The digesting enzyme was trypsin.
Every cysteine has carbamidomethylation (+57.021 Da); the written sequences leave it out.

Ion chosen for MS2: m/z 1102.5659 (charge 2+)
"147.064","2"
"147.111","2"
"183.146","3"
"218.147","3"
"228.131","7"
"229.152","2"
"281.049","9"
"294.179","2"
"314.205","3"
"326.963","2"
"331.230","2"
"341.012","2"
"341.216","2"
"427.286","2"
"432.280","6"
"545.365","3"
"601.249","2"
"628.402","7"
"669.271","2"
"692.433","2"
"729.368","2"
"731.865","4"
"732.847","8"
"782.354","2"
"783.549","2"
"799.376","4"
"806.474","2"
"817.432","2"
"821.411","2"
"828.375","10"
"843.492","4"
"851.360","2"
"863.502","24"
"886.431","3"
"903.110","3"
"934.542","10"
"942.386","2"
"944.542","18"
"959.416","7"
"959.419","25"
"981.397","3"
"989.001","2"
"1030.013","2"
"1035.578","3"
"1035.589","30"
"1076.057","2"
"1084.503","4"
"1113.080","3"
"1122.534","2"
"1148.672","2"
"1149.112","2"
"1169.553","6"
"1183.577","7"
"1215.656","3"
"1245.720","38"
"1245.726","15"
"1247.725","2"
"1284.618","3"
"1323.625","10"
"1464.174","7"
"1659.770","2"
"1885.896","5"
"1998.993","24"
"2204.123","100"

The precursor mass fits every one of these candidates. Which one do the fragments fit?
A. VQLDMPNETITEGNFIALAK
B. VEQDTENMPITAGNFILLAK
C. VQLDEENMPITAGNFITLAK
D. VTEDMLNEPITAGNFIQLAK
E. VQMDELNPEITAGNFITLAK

C = VQLDEENMPITAGNFITLAK.

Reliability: 0.99
Peak identities:
147.111,y1
218.147,y2
228.131,b2
314.205,y3-NH3
331.230,y3
341.216,b3
432.280,y4
545.365,y5
692.433,y6
806.474,y7
828.375,b7
863.502,y8
934.542,y9
942.386,b8-NH3
959.416,b8
989.001,y18 2+
1035.578,y10
1148.672,y11
1169.553,b10
1245.720,y12
1323.625,b12-H2O
1659.770,b15
2204.123,p